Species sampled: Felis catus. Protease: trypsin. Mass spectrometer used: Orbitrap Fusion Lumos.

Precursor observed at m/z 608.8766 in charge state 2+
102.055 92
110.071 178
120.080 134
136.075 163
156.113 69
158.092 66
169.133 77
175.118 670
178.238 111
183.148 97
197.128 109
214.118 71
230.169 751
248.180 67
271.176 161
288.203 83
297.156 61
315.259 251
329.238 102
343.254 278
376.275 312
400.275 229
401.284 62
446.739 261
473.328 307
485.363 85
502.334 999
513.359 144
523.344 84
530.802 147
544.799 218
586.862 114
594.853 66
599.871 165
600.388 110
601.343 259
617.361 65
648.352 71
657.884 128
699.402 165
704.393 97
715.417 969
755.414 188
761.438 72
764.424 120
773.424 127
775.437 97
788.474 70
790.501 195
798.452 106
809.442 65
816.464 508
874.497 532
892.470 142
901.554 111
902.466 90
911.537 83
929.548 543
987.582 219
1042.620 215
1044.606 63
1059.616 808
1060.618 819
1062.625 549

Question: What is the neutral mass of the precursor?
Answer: 1215.739 Da, from (m/z − 1.00728) × 2.

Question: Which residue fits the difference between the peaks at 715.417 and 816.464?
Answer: The gap equals 101.047 and corresponds to threonine (T), which has a residue mass of 101.048.

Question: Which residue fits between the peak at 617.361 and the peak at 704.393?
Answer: The distance between the peaks is 87.032, which fits the residue mass of serine (S), 87.032.

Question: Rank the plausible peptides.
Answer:
1) [TMT6plex]-LGISDTLIR (confidence 99%)

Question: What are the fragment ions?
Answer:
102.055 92 ?
110.071 178 ?
120.080 134 ?
136.075 163 ?
156.113 69 ?
158.092 66 y1-NH3
169.133 77 ?
175.118 670 y1
178.238 111 ?
183.148 97 ?
197.128 109 ?
214.118 71 ?
230.169 751 intact tag
248.180 67 ?
271.176 161 y2-NH3
288.203 83 y2
297.156 61 ?
315.259 251 a1
329.238 102 ?
343.254 278 b1
376.275 312 ?
400.275 229 b2
401.284 62 y3
446.739 261 ?
473.328 307 ?
485.363 85 a3
502.334 999 y4
513.359 144 b3
523.344 84 ?
530.802 147 ?
544.799 218 ?
586.862 114 ?
594.853 66 ?
599.871 165 parent-H2O++
600.388 110 b4
601.343 259 ?
617.361 65 y5
648.352 71 ?
657.884 128 ?
699.402 165 ?
704.393 97 y6
715.417 969 b5
755.414 188 ?
761.438 72 ?
764.424 120 ?
773.424 127 ?
775.437 97 ?
788.474 70 a6
790.501 195 ?
798.452 106 b6-H2O
809.442 65 ?
816.464 508 b6
874.497 532 y8
892.470 142 ?
901.554 111 a7
902.466 90 ?
911.537 83 b7-H2O
929.548 543 b7
987.582 219 ?
1042.620 215 ?
1044.606 63 ?
1059.616 808 ?
1060.618 819 ?
1062.625 549 ?